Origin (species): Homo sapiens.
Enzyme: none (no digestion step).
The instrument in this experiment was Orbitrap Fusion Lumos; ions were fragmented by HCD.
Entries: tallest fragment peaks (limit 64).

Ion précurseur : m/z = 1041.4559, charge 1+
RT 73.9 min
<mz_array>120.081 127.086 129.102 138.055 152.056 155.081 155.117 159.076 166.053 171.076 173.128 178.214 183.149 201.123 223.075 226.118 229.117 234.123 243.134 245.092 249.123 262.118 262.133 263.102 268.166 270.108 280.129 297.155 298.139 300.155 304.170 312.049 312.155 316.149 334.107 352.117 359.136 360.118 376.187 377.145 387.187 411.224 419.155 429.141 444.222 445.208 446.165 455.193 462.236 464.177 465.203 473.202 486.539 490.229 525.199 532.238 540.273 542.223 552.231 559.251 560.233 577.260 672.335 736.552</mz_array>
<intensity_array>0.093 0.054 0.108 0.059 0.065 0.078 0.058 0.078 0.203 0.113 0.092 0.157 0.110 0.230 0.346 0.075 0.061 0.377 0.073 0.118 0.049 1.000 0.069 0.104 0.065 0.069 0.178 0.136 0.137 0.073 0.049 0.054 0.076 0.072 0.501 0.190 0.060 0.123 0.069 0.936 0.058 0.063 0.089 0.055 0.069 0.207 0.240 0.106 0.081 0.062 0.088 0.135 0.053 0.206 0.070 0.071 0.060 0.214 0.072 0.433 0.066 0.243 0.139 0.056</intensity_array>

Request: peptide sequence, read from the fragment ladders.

Charge 1+ and m/z 1041.4559 put the neutral mass of the precursor at 1040.449 Da.

y fragments, read from the C-terminus, starting with one water and one proton (19.018):
y1 166.053: +147.035 = M(+15.99)
y2 223.075: +57.022 = G
y3 352.117: +129.042 = E
y4 465.203: +113.086 = L/I
y5 552.231: +87.028 = S
Difference between MH+ and the last y ion: 489.22 = an unresolved gap

b series, N-terminal residue first, counted from a proton (1.007):
b2 262.118: +261.111 = a gap consistent with F + N
b3 377.145: +115.027 = D
b4 490.229: +113.084 = L/I
b5 577.260: +87.031 = S

Putting the steps together: {261.111}DLSLEGM(+15.99). This is not a full sequence. I and L are not distinguished.

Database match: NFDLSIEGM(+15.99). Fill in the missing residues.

261.111: NF, 261.111 by calculation
Whole peptide: calculated 1040.448 Da, measured 1040.449.

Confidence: near certain, 99%
Assigned peaks:
mz,ion
120.081,immonium F
159.076,y2-CH4SO
166.053,y1
173.128,internal LS-CO
201.123,internal LS
223.075,y2
229.117,internal DL
234.123,a2
243.134,internal IE
262.118,b2
263.102,internal FD
298.139,internal DLS-H2O
300.155,internal IEG
316.149,internal DLS
334.107,y3-H2O
352.117,y3
376.187,internal FDL
377.145,b3
387.187,internal SIEG
462.236,a4
465.203,y4
473.202,b4-NH3
490.229,b4
552.231,y5
559.251,b5-H2O
560.233,b5-NH3
577.260,b5
672.335,b6-H2O